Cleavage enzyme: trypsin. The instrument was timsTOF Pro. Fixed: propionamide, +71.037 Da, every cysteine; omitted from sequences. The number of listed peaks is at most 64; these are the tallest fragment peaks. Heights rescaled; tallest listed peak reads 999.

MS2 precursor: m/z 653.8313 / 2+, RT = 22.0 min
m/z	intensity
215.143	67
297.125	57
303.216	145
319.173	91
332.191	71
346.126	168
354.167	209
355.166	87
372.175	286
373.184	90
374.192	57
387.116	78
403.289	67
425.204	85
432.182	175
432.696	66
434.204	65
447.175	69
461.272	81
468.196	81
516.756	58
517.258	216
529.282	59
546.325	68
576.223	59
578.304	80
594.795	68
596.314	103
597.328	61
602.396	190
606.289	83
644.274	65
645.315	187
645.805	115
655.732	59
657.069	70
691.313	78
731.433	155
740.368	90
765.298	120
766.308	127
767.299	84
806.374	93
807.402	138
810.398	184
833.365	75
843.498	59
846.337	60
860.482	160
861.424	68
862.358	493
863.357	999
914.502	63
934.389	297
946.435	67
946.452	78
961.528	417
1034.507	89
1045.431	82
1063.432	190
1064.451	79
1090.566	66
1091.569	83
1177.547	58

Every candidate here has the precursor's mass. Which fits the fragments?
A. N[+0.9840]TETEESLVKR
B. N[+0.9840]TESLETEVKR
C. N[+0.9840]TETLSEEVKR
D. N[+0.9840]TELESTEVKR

A, that is, N[+0.9840]TETEESLVKR. b and y ions matched: 10 for A, 5 for B, 7 for C and 5 for D.

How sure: confident, 98%
Peak annotations:
303.216 → y2
602.396 → y5
731.433 → y6
860.482 → y7
961.528 → y8
1090.566 → y9
596.314 → y10++
346.126 → b3
447.175 → b4
576.223 → b5
645.315 → parent-NH3++
1091.569 → y9 13C